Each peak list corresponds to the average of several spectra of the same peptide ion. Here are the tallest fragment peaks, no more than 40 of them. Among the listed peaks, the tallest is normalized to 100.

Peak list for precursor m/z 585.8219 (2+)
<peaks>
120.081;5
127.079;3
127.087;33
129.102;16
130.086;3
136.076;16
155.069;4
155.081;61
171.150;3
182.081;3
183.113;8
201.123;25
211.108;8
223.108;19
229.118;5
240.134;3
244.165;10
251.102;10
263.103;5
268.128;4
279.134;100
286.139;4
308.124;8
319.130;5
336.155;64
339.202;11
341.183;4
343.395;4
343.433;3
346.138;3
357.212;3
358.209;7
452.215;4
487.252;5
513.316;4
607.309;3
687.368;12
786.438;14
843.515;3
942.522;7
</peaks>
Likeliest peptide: EVGVVTVENPK (very strong, 99%)
Modified residues: none
Elemental formula: C51H87N13O18
Intensity explained: 25%
Bond coverage: 7 of 10
Organism: Homo sapiens
Peaks accounted for:
y1-H2O	129.102
y1-NH3	130.086
a2	201.123
b2-H2O	211.108
b2	229.118
y2	244.165
b3-H2O	268.128
b3	286.139
y3-NH3	341.183
int(GVVT)	357.212
y3	358.209
y4	487.252
y6	687.368
y7	786.438
y9	942.522

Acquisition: Organism: Homo sapiens. Precursor fragmentation: HCD.